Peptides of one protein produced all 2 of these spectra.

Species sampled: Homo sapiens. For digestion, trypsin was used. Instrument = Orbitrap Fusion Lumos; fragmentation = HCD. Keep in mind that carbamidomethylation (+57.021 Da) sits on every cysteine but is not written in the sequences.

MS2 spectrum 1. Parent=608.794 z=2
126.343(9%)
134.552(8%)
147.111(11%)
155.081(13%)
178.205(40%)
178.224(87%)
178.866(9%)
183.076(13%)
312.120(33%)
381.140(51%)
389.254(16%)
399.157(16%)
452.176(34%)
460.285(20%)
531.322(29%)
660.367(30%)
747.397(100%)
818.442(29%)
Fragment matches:
- 147.111: y1
- 389.254: y2
- 460.285: y3
- 531.322: y4
- 660.367: y5
- 747.397: y6
- 818.442: y7
- 183.076: b2
- 312.120: b3
- 399.157: b4
- 381.140: b4-H2O
- 452.176: b5-H2O
- 155.081: a2
Assignment: (pyro)-QAESASEAAK(gg)K
ID confidence: highly likely

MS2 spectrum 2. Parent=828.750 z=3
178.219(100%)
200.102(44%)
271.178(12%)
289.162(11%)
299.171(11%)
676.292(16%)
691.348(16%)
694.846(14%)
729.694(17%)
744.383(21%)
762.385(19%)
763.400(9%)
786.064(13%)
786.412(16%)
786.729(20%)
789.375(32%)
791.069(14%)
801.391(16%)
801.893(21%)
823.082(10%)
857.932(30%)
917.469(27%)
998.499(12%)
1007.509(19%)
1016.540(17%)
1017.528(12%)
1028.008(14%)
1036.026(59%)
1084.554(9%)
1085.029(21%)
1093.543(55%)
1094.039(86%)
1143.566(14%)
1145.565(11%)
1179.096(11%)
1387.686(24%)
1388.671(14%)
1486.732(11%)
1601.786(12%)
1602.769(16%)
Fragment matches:
- 289.162: y2
- 676.292: y5
- 789.375: y6
- 917.469: y7
- 1016.540: y8
- 1145.565: y9
- 1387.686: y12
- 1486.732: y13
- 1601.786: y14
- 801.391: y14²⁺
- 857.932: y15²⁺
- 1007.509: y17²⁺
- 1036.026: y18²⁺
- 1093.543: y19²⁺
- 762.385: y20³⁺
- 786.064: y21³⁺
- 200.102: b3
- 299.171: b4
- 998.499: b10
- 1085.029: y19-NH3²⁺
- 271.178: a4
- 823.082: precursor-NH3³⁺
- 801.893: y14²⁺ M+1
- 1094.039: y19²⁺ M+1
Assignment: GAAVDGGK(gg)LDVGNAEVKLEEENR
ID confidence: almost certain

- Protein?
  B-cell receptor-associated protein 31 (BCAP31, P51572).

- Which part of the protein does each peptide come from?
  QAESASEAAKK (139-149), GAAVDGGKLDVGNAEVKLEEENR (160-182).

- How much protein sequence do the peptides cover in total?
  covered=34; length=246 residues; coverage=14%